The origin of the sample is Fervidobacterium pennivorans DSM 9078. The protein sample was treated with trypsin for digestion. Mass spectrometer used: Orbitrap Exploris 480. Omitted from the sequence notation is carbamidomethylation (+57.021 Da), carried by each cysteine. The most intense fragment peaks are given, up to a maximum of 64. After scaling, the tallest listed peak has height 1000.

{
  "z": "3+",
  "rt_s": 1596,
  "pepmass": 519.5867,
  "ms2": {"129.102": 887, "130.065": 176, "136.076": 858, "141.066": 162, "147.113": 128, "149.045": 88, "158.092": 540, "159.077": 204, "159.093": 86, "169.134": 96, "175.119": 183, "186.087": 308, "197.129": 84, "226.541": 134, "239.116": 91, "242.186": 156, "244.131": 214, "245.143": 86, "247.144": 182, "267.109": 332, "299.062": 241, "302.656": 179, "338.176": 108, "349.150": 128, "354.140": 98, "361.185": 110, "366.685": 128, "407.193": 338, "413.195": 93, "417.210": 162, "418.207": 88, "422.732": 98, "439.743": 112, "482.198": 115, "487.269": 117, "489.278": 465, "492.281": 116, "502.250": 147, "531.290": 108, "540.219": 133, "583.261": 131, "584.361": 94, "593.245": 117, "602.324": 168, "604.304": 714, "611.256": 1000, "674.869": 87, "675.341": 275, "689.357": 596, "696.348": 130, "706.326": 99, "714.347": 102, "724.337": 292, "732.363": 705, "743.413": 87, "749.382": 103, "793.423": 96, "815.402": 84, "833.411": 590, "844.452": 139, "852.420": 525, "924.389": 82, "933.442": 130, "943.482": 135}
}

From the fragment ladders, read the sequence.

The precursor at m/z 519.5867 with charge 3+ has a neutral mass of 1555.738 Da.

y ladder, read from the C-terminal end, beginning with water plus a proton (19.018):
y1 147.113: +128.095 = K
y? 489.278: +342.165 = a gap that may be R + W (this step gives no order)
y? 604.304: +115.026 = a gap consistent with D
y? 675.341: +71.037 = A
y? 732.363: +57.022 = G
y? 833.411: +101.048 = T
From: last y ion; to: whole peptide (MH+); difference: 723.33 = a gap (residues unknown)

b-ion series, N-terminus onward, starting at 1.007 (a proton):
b2 267.109: +266.102 = a gap that may be E + H (this step gives no order)
b3 354.140: +87.031 = S
b4 540.219: +186.079 = W
b5 611.256: +71.037 = A
b6 724.337: +113.081 = L/I

From these steps alone: [266.102 Da]SWALTGA[115.026 Da][342.165 Da]K. I and L are not distinguished.

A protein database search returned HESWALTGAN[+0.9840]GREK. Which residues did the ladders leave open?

266.102 Da is HE, whose residues add up to 266.102.
115.026 Da is N[+0.9840], whose residues add up to 115.027.
342.165 Da is GRE, whose residues add up to 342.165.
The peptide's calculated mass is 1555.738 Da.

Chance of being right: 99%
Peak identities: 129.10 y1-H2O, 141.07 int(TG-H2O), 147.11 y1, 159.08 int(TG), 159.09 imm. W, 239.12 a2, 245.14 y4 2+, 267.11 b2, 302.66 y5 2+, 338.18 y6 2+, 354.14 b3, 366.69 y7 2+, 413.20 b7 2+, 417.21 y8 2+, 489.28 y4, 540.22 b4, 583.26 a5, 593.25 b5-H2O, 604.30 y5, 611.26 b5, 675.34 y6, 696.35 a6, 706.33 b6-H2O, 714.35 y7-H2O, 724.34 b6, 732.36 y7, 815.40 y8-H2O, 833.41 y8